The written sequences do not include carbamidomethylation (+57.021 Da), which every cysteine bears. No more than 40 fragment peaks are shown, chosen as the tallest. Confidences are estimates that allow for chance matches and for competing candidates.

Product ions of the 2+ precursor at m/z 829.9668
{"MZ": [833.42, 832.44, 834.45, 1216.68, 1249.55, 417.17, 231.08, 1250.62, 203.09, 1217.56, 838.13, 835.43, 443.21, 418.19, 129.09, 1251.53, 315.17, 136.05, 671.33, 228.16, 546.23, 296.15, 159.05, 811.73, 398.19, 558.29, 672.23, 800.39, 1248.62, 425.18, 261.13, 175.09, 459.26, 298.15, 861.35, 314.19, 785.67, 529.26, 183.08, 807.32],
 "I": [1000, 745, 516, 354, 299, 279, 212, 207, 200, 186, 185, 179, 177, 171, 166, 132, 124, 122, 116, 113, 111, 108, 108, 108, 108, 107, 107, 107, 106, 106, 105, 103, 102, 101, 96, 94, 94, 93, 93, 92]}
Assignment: KWQPIFEALQTAVK (prob. 90%)
PTMs: none; Precursor error: -0.1 ppm; Explained intensity: 25%; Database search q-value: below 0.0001; Organism: Trichodesmium erythraeum; Precursor neutral mass: 1657.919 Da; Residues the ladder does not order: K1-W2, P4-F6, E7-L9, T11-K14
Peak identities: 129.09 [y1-H2O]; 159.05 [immonium W]; 228.16 [y2-H2O]; 298.15 [b2-NH3]; 315.17 [b2]; 418.19 [y4]; 425.18 [b3-H2O]; 443.21 [b3]; 529.26 [y5-NH3]; 546.23 [y5]; 800.39 [b6]; 1216.68 [y11]; 1217.56 [y11 isotope]

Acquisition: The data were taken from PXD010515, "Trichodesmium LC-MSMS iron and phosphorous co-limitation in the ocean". Origin (species): Trichodesmium erythraeum IMS101. Digestion: trypsin. Spectra from Orbitrap Fusion. The fragment scans are low resolution (about ±0.5 m/z).